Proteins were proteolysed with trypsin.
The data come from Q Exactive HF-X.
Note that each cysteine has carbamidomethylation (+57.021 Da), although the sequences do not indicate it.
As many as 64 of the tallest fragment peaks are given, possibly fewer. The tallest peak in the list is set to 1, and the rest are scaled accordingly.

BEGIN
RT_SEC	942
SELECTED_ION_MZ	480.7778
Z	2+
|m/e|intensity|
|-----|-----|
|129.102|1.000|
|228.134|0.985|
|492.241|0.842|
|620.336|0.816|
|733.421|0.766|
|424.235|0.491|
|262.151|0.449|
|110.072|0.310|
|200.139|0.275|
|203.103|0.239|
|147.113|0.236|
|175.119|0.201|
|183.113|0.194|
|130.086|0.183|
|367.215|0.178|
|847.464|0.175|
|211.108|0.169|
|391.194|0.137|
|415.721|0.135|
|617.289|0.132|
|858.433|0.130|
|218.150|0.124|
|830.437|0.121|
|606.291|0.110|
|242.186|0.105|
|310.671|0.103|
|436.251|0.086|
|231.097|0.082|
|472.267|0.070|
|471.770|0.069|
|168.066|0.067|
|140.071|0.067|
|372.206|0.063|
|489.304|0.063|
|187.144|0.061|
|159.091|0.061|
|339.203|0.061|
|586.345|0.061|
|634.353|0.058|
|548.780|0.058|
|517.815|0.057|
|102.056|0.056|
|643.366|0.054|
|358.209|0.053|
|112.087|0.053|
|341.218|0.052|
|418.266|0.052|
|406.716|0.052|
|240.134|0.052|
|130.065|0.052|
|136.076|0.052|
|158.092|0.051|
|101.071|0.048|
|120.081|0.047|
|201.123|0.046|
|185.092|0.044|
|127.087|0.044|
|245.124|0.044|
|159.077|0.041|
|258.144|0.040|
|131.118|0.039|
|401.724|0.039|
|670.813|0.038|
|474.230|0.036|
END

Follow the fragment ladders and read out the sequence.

A neutral mass of 959.541 Da follows from the precursor at m/z 480.7778 with charge 2+.

Reading the y ions from the C-terminus, with water plus a proton (19.018) as the start:
y1 175.119: +156.101 = R
y2 262.151: +87.032 = S
y3 391.194: +129.043 = E
y4 492.241: +101.047 = T
y5 620.336: +128.095 = K
y6 733.421: +113.085 = L/I
y7 847.464: +114.043 = N
Whole peptide (MH+) minus the last y ion: 113.08 = L/I

With a proton (1.007) as the starting point, the b ladder from the N-terminus reads:
b2 228.134: +227.127 = tentatively A + R, or L/I + N, or Q + V, order unknown
b3 341.218: +113.084 = L/I

The peptide comes out as LNLKTESR, calculated mass 959.540 Da. The mass differences alone cannot distinguish L from I.

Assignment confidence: 99%
Marked peaks: 102.06 (E immonium) | 112.09 (R-NH3 immonium) | 158.09 (y(1)-NH3) | 175.12 (y(1)) | 200.14 (a(2)) | 203.10 (int(TE-CO)) | 211.11 (b(2)-NH3) | 228.13 (b(2)) | 231.10 (int(TE)) | 242.19 (int(LK)) | 245.12 (y(2)-NH3) | 262.15 (y(2)) | 310.67 (y(5)++) | 341.22 (b(3)) | 358.21 (y(6)-H2O++) | 367.22 (y(6)++) | 391.19 (y(3)) | 415.72 (y(7)-NH3++) | 424.24 (y(7)++) | 471.77 (precursor-H2O++) | 472.27 (precursor-NH3++) | 474.23 (y(4)-H2O) | 492.24 (y(4)) | 620.34 (y(5)) | 733.42 (y(6)) | 830.44 (y(7)-NH3) | 847.46 (y(7))